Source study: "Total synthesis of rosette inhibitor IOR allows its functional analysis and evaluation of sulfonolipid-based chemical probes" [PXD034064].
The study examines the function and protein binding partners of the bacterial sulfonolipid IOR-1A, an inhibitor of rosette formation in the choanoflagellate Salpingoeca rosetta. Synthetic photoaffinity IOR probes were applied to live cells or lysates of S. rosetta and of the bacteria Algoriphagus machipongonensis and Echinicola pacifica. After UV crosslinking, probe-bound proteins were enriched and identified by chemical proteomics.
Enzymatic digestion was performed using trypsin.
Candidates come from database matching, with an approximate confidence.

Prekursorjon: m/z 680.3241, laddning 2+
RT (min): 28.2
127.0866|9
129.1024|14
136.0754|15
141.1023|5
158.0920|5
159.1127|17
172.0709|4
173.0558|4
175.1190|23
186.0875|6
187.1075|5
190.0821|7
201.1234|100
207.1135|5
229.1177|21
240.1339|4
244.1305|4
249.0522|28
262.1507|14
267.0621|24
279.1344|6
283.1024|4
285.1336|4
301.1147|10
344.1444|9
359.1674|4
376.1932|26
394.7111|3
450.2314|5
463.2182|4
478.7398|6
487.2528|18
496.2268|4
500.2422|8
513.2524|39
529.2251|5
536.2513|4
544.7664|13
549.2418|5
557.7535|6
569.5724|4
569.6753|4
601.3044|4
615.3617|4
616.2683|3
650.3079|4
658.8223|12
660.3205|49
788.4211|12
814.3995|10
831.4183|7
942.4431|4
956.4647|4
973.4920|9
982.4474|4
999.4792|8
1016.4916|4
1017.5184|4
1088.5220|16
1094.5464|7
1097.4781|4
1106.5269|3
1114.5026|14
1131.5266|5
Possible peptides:
  DIDGQK[Carbamyl]FHNSR - favoured, 80%
  [Carbamyl]-DIDGQKFHNSR - outside chance, 5%
Peak labels under the best match: [(158.09, "y1-NH3"), (173.06, "internal DG"), (175.12, "y1"), (186.09, "internal GQ"), (201.12, "a2"), (229.12, "b2"), (262.15, "y2"), (285.13, "internal FH"), (301.11, "internal DGQ"), (344.14, "b3"), (359.17, "y3-NH3"), (376.19, "y3"), (496.23, "y4-NH3"), (500.24, "y8-NH3(2+)"), (513.25, "y4"), (529.23, "b5"), (557.75, "y9-NH3(2+)"), (660.32, "y5"), (814.40, "y6-NH3"), (831.42, "y6"), (999.48, "y8-NH3"), (1016.49, "y8"), (1114.50, "y9-NH3"), (1131.53, "y9")]